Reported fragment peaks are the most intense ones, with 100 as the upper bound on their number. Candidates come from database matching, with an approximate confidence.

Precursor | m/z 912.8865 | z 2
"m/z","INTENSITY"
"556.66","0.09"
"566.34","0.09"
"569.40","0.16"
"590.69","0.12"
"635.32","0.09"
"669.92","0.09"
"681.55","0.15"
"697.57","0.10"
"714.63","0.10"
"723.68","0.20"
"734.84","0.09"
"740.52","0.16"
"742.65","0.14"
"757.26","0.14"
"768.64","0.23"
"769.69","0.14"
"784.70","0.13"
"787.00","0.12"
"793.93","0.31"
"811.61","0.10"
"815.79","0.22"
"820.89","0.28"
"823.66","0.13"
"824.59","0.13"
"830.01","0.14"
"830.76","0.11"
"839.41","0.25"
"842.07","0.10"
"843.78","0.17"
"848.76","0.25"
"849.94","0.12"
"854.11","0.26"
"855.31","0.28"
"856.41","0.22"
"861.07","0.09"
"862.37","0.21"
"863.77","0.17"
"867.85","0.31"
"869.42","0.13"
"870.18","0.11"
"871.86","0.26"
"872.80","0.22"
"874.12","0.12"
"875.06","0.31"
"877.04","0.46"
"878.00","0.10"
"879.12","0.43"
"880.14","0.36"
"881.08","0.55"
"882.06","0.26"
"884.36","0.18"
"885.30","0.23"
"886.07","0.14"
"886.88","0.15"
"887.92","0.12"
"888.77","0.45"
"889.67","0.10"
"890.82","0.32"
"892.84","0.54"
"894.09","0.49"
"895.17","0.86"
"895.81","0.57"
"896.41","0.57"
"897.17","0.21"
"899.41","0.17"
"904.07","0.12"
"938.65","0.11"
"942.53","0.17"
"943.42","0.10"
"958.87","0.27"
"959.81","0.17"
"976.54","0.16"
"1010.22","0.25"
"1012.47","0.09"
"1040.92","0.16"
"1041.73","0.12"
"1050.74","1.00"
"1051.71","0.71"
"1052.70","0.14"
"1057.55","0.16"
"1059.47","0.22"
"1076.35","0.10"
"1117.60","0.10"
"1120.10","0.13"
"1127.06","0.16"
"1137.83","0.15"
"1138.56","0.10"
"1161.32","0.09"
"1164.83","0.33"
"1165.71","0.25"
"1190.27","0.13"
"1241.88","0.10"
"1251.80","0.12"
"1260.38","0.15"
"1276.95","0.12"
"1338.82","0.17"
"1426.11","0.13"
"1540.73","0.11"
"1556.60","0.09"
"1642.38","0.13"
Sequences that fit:
1. ANVDSSSNPNASDDEFR, 99%
Modifications: none; Formula: C72H109N23O33; Calculated mass: 1823.7558 Da; Error: +1.4 ppm; Backbone bonds with an ion: 7 of 16; From protein: Smr domain-containing protein (SELMODRAFT_438708, D8QYX3); Species: Selaginella moellendorffii; Observed mass: 1823.758 Da
Explained peaks:
ion	m/z
y9	1050.74
y9 M+1	1051.71
y10	1164.83
b9-NH3	855.31
y10 M+1	1165.71
y7	839.41
b11	1057.55
b8-H2O	757.26
precursor-H2O^2+	904.07
y14	1540.73
y4	566.34
y12^2+	669.92

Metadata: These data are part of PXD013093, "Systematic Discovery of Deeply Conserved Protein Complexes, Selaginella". The biological material was derived from Selaginella moellendorffii. Experimental condition: run type: fraction series; material: green tissue; extract: native protein extract, size exclusion chromatography; fraction: SEC fraction 06. The digestion used trypsin. Which instrument? Orbitrap Fusion Lumos. MS2 resolution: low (0.5 m/z tolerance).